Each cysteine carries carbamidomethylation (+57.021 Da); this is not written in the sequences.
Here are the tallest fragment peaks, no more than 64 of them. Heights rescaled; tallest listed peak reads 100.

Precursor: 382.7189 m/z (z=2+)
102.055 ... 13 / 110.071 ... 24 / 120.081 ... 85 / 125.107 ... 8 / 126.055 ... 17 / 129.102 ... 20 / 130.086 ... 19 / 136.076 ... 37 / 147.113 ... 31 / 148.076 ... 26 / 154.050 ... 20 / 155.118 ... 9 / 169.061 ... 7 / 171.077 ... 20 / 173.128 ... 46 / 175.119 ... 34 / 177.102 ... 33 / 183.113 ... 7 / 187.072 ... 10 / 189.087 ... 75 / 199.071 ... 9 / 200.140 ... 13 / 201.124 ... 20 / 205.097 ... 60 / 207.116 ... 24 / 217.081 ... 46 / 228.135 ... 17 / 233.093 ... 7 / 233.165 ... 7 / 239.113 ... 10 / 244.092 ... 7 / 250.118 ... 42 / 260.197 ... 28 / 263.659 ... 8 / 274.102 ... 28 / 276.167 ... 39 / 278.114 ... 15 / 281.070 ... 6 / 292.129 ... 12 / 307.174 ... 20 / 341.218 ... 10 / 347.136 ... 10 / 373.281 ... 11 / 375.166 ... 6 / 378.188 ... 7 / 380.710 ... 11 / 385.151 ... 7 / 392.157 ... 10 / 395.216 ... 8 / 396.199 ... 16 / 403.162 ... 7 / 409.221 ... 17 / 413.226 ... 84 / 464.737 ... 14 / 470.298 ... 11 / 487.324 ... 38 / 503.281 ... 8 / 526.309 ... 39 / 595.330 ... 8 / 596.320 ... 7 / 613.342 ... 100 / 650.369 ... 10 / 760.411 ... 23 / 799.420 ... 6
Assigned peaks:
147.11	y(1) +K
292.13	b(3) +FSG
129.10	y(1)-H2O
130.09	y(1)-NH3
375.17	b(4)-H2O
207.12	a(2)
120.08	immonium F
First choice: FSGTKPK
How sure: 30%
Alternative assignments: anything else, probability 70%
Observed mass: 763.423 Da
Probably co-isolated: LSEGFSIHTR, 3+, precursor 382.87. Ions: y(1) 175.12, b(2) 201.12, y(2) 276.17, y(3) 413.23, y(4) 526.31, y(5) 613.34, y(6) 760.41

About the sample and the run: The study covers Homo sapiens and Mus musculus. The sample: material: pancreatic islets. Enzyme: trypsin. For these measurements the instrument was Q Exactive and fragmentation was done by HCD.